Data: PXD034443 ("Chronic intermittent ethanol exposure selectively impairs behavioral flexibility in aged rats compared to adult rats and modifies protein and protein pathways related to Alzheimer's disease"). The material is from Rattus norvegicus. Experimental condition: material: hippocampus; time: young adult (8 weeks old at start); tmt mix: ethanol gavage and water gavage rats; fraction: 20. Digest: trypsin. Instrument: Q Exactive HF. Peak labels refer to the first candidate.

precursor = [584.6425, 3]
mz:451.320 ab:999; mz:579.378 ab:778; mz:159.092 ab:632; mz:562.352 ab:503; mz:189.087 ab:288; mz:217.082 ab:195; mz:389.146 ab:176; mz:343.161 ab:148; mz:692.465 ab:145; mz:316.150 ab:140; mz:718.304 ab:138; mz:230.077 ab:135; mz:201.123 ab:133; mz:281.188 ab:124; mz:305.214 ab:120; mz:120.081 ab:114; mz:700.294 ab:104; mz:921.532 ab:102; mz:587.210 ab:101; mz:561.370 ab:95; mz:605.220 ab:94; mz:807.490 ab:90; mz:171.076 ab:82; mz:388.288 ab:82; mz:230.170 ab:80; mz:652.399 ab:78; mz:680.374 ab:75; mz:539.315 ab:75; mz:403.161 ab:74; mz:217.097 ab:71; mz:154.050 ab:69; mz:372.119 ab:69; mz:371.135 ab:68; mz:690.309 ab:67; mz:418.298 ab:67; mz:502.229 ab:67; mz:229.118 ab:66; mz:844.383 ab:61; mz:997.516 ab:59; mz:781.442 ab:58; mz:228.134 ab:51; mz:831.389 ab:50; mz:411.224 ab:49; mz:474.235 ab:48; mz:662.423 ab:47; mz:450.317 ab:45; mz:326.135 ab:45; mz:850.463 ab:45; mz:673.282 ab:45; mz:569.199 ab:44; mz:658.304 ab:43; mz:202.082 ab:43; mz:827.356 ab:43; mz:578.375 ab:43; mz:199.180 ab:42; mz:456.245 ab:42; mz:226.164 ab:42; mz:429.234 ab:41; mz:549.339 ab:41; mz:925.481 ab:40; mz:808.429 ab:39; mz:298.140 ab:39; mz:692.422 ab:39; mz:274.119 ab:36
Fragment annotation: 451.320 y1, 226.164 y1(2+), 579.378 y2, 692.465 y3, 807.490 y4, 921.532 y5, 217.082 b2, 403.161 b3, 605.220 b5, 718.304 b6, 831.389 b7, 561.370 y2-H2O, 562.352 y2-NH3, 587.210 b5-H2O, 700.294 b6-H2O, 189.087 a2, 690.309 a6, 201.123 int DL-CO, 202.082 int ND-CO, 228.134 int LN, 229.118 int DL, 230.077 int ND, 274.119 int WS, 298.140 int SDL-H2O, 316.150 int SDL, 343.161 int LND, 371.135 int WSD-H2O, 389.146 int WSD, 429.234 int SDLL, 456.245 int DLLN, 502.229 int WSDL, 159.092 immonium W, 305.214 intact tag
Peptide matches:
1) SEWSDLLNDLQK(tmtpro), 99%
Modifications: a TMTpro tag on K12; Elemental formula: C71[13C]7H123N17[15N]2O26; Calculated mass: 1750.9062 Da; Error: -0.3 ppm; Matched intensity: 76%; Cleavages seen: 9 of 11; Protein match: ATP-dependent 6-phosphofructokinase, muscle type (Pfkm, P47858); Protein's organism: Rattus norvegicus; Stretches of unproven order: S1-E2, S4-D5